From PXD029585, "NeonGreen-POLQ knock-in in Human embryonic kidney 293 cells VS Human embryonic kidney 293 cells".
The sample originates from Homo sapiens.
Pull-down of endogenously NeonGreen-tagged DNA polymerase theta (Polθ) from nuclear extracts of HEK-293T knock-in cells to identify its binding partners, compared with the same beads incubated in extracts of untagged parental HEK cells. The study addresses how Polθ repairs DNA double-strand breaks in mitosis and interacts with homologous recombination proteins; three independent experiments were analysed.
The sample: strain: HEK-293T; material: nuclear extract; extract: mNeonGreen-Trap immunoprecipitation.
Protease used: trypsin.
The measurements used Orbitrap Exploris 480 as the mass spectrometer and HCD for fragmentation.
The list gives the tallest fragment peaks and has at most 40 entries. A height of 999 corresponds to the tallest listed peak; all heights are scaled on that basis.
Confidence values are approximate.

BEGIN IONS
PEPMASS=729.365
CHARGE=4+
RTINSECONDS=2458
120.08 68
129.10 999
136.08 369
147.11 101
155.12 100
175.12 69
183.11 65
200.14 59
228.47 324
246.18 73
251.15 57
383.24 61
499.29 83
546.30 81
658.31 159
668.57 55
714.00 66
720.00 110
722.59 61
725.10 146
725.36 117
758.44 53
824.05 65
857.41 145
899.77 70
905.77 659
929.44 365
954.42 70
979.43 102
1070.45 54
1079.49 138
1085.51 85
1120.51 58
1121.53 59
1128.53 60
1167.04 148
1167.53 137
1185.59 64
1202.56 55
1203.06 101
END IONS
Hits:
1. KAPSRDEPCSSTSRPALEEDVIYHVK (confidence 0.90)
Elemental formula: C124H200N36O43S
Intensity explained: 55%
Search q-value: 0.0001
From protein: E3 ubiquitin-protein ligase UHRF1 (UHRF1, Q96T88)
Protein positions: 162-187
Protein's organism: Homo sapiens
Annotated peaks: 129.10 -> y1-H2O | 136.08 -> immonium Y | 147.11 -> y1 | 183.11 -> b2-NH3 | 200.14 -> b2 | 246.18 -> y2 | 383.24 -> y3 | 546.30 -> y4 | 725.10 -> p-NH3++++ | 725.36 -> p-NH3++++ isotope | 905.77 -> y24+++ | 929.44 -> y25+++ | 1128.53 -> b21++